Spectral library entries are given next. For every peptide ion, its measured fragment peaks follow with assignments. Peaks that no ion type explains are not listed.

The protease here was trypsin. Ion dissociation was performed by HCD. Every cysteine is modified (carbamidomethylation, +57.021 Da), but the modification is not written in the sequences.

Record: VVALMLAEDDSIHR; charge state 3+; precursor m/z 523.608
m/z=1186.560, rel_int=0.242, ann=y10
m/z=1055.512, rel_int=0.520, ann=y9
m/z=942.428, rel_int=1.000, ann=y8
m/z=871.390, rel_int=0.615, ann=y7
m/z=854.359, rel_int=0.056, ann=y7-NH3
m/z=742.347, rel_int=0.340, ann=y6
m/z=627.318, rel_int=0.311, ann=y5
m/z=593.779, rel_int=0.054, ann=y10²⁺
m/z=528.259, rel_int=0.060, ann=y9²⁺
m/z=512.295, rel_int=0.336, ann=y4
m/z=471.718, rel_int=0.062, ann=y8²⁺
m/z=316.169, rel_int=0.427, ann=internal-ALM
m/z=312.178, rel_int=0.079, ann=y2
m/z=284.197, rel_int=0.068, ann=internal-VAL
m/z=270.182, rel_int=0.189, ann=b3
m/z=251.152, rel_int=0.040, ann=internal-IH
m/z=245.132, rel_int=0.274, ann=internal-LM
m/z=217.137, rel_int=0.415, ann=internal-LM-CO
m/z=201.123, rel_int=0.079, ann=internal-SI
m/z=201.087, rel_int=0.078, ann=internal-AE
m/z=199.144, rel_int=0.507, ann=b2
m/z=185.129, rel_int=0.498, ann=internal-AL
m/z=175.119, rel_int=0.235, ann=y1
m/z=173.129, rel_int=0.046, ann=internal-SI-CO
m/z=173.092, rel_int=0.038, ann=internal-AE-CO
m/z=171.149, rel_int=0.948, ann=a2
m/z=171.112, rel_int=0.061, ann=internal-VA
m/z=157.134, rel_int=0.440, ann=internal-AL-CO
m/z=143.118, rel_int=0.032, ann=internal-VA-CO
Probability correct: 99%

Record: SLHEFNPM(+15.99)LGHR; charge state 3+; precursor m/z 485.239
m/z=728.337, rel_int=0.626, ann=b6
m/z=726.369, rel_int=0.157, ann=y6
m/z=711.316, rel_int=0.079, ann=b6-NH3
m/z=709.342, rel_int=0.054, ann=y6-NH3
m/z=700.336, rel_int=0.089, ann=a6
m/z=662.374, rel_int=0.213, ann=y6-CH4SO
m/z=629.321, rel_int=0.237, ann=y5
m/z=614.292, rel_int=0.158, ann=b5
m/z=565.321, rel_int=0.363, ann=y5-CH4SO
m/z=528.223, rel_int=0.185, ann=internal-HEFN
m/z=482.283, rel_int=1.000, ann=y4
m/z=467.225, rel_int=0.286, ann=b4
m/z=413.197, rel_int=0.193, ann=b7²⁺
m/z=369.201, rel_int=0.774, ann=y3
m/z=363.690, rel_int=0.529, ann=y6²⁺
m/z=338.181, rel_int=0.352, ann=b3
m/z=331.689, rel_int=0.350, ann=y6-CH4SO²⁺
m/z=320.171, rel_int=0.181, ann=b3-H2O
m/z=312.177, rel_int=0.093, ann=y2
m/z=267.109, rel_int=0.270, ann=internal-HE
m/z=249.099, rel_int=0.045, ann=internal-HE-H2O
m/z=245.096, rel_int=0.194, ann=internal-PM(+15.99)
m/z=239.114, rel_int=0.069, ann=internal-HE-CO
m/z=201.123, rel_int=0.033, ann=b2
m/z=195.087, rel_int=0.037, ann=internal-GH
m/z=175.119, rel_int=0.477, ann=y1
m/z=173.128, rel_int=0.345, ann=a2
Probability correct: 99%

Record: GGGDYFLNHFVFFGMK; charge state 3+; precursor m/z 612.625
m/z=1126.548, rel_int=0.347, ann=y9
m/z=875.445, rel_int=1.000, ann=y7
m/z=775.387, rel_int=0.300, ann=y12²⁺
m/z=728.380, rel_int=0.480, ann=y6
m/z=693.852, rel_int=0.625, ann=y11²⁺
m/z=685.347, rel_int=0.080, ann=y11-NH3²⁺
m/z=629.312, rel_int=0.642, ann=y5
m/z=620.325, rel_int=0.452, ann=y10²⁺
m/z=563.780, rel_int=0.345, ann=y9²⁺
m/z=512.262, rel_int=0.193, ann=internal-FLNH
m/z=506.754, rel_int=0.422, ann=y8²⁺
m/z=482.246, rel_int=0.486, ann=y4
m/z=399.179, rel_int=0.074, ann=internal-NHF
m/z=352.167, rel_int=0.213, ann=internal-FFG
m/z=336.119, rel_int=0.225, ann=internal-GDY
m/z=335.175, rel_int=0.531, ann=y3
m/z=287.099, rel_int=0.413, ann=b4
m/z=278.154, rel_int=0.216, ann=y2
m/z=230.078, rel_int=0.270, ann=internal-GGD
m/z=172.072, rel_int=0.482, ann=b3
m/z=147.113, rel_int=0.532, ann=y1
Probability correct: 99%